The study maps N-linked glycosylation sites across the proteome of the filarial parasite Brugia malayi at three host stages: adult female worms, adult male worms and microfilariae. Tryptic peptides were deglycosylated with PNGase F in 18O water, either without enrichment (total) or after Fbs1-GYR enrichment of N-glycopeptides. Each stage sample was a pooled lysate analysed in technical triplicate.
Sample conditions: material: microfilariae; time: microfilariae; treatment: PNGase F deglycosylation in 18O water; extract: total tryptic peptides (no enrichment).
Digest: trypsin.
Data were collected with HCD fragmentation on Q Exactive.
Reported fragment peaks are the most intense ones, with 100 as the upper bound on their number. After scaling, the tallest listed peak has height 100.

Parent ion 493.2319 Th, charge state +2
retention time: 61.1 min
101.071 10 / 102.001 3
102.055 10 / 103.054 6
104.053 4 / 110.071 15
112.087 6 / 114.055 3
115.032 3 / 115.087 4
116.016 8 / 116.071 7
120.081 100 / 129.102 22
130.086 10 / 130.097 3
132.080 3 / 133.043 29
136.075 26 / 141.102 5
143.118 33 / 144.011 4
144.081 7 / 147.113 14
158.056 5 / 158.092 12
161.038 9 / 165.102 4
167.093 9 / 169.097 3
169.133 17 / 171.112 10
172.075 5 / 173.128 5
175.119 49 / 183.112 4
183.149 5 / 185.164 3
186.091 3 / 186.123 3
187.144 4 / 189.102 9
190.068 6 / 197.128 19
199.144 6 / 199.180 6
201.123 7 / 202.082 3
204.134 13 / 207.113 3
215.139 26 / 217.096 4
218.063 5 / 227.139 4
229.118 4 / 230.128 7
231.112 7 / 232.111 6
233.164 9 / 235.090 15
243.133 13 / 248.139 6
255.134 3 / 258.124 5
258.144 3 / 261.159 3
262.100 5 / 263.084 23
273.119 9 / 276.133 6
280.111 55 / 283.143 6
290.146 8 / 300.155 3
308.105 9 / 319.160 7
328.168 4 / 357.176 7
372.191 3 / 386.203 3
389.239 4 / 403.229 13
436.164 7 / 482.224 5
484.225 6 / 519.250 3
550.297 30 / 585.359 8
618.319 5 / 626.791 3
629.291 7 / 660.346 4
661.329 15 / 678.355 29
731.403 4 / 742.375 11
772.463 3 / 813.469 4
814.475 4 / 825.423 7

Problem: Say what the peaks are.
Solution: 175.119 [y1 +R] | 290.146 [y2 +D] | 403.229 [y3 +L] | 550.297 [y4 +F] | 678.355 [y5 +Q] | 825.423 [y6 +F] | 308.105 [b2 +C(+57.02)F] | 436.164 [b3 +Q] | 158.092 [y1-NH3] | 273.119 [y2-NH3] | 386.203 [y3-NH3] | 660.346 [y5-H2O] | 661.329 [y5-NH3] | 133.043 [a1] | 280.111 [a2] | 484.225 [prec-H2O++] | 101.071 [imm. Q] | 112.087 [imm. R-NH3] | 120.081 [imm. F]

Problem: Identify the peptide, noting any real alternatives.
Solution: C(+57.02)FQFLDR, 0.99
Looks chimeric with: LEIFYDGK [z=2] - 147.113 [y1] | 204.134 [y2] | 243.133 [b2] | 319.160 [y3] | 482.224 [y4] | 629.291 [y5] | 742.375 [y6]